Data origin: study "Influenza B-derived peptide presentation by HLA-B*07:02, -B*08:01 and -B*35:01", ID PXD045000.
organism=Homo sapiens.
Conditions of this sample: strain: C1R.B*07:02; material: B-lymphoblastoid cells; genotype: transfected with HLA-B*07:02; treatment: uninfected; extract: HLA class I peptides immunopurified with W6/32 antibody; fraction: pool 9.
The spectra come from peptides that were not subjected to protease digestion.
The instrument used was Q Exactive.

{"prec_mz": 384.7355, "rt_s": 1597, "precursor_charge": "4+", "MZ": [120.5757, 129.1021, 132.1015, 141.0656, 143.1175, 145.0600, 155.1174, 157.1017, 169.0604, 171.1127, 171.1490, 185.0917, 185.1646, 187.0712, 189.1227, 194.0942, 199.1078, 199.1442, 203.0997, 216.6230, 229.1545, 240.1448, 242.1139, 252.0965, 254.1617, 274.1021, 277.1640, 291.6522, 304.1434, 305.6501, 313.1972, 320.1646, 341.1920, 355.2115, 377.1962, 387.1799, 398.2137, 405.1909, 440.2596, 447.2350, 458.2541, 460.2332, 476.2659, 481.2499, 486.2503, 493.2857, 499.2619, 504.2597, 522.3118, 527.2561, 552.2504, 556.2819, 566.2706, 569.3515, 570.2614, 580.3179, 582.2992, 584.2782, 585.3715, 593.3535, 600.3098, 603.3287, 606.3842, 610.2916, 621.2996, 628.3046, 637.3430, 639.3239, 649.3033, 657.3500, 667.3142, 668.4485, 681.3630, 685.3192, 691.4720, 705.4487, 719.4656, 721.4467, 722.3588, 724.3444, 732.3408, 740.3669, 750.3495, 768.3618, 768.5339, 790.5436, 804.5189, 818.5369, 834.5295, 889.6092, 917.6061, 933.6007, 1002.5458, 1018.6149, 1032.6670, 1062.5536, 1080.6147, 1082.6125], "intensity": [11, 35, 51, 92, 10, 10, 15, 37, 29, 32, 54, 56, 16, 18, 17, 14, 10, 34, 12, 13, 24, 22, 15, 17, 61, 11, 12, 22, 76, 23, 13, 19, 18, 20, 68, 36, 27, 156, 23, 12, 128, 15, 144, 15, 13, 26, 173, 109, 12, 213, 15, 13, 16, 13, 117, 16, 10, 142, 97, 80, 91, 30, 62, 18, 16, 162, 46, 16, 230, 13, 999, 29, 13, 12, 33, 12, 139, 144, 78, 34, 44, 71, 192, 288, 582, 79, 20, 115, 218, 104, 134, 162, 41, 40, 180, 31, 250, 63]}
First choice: RM(+15.99)TVVVLKARHLP
Estimated confidence: 0.99
Not ruled out: -
Chemical formula: C68H122N22O16S | Monoisotopic mass: 1534.9130 Da | Bonds covered: 9 of 12 | Protein: Synaptotagmin-11 (SYT11, Q9BT88) | Species: Homo sapiens | Observed mass: 1534.913 Da | Stretches of unproven order: R1-M2, R10-H11, L12-P13
What each peak is:
229.15,y2
522.31,y4
593.35,y5
721.45,y6
834.53,y7
933.60,y8
1032.67,y9
304.14,b2
405.19,b3
203.10,b3 2+
504.26,b4
603.33,b5
240.14,b2-CH4SO
341.19,b3-CH4SO
387.18,b3-H2O
194.09,b3-H2O 2+
440.26,b4-CH4SO
486.25,b4-H2O
377.20,a3
476.27,a4